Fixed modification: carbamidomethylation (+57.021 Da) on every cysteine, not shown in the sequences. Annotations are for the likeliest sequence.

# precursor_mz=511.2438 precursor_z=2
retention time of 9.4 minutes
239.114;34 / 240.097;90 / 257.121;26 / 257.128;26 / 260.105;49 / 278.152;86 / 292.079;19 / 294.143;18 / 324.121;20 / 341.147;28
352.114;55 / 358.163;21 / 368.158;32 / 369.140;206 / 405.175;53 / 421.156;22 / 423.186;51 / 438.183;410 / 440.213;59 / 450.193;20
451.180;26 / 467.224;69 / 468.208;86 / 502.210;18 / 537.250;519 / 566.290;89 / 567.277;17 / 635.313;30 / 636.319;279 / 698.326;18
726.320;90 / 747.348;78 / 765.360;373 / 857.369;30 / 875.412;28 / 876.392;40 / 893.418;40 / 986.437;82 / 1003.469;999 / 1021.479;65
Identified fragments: y2 at 278.152, y3 at 438.183, y4 at 537.250, y5 at 636.319, y6 at 765.360, y7 at 893.418, b2 at 257.121, y3-17 at 421.156, y6-18 at 747.348, y7-18 at 875.412, y7-17 at 876.392, b2-18 at 239.114, b2-17 at 240.097, b3-18 at 368.158, b3-17 at 369.140, b4-18 at 467.224, b4-17 at 468.208, b5-18 at 566.290, b5-17 at 567.277, b6-18 at 726.320, precursor at 1021.479, int. VC at 260.105, int. CM at 292.079
Putative IDs:
1. QQEVVCMK - 99%
Formula: C41H72N12O14S2
Theoretical neutral mass: 1020.4732 Da
Mass error: -0.2 ppm
Intensity explained: 64%
Backbone bonds with an ion: 6 of 7
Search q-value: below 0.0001
Taxon: Saccharomyces cerevisiae
Neutral mass: 1020.473 Da
Residues the ladder does not order: M7-K8

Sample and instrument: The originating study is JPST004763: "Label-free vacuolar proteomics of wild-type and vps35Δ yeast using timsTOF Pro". Sample species: Saccharomyces cerevisiae. Vacuoles were isolated from wild-type and vps35 deletion Saccharomyces cerevisiae grown to stationary phase and analysed by label-free proteomics. The aim was to identify retromer cargoes that accumulate in vacuoles when the retromer subunit Vps35 is missing. The sample: strain: BY4741; material: isolated vacuoles; genotype: vps35 deletion; time: stationary phase. Peptides were generated by digestion with trypsin. Instrument used: timsTOF Pro.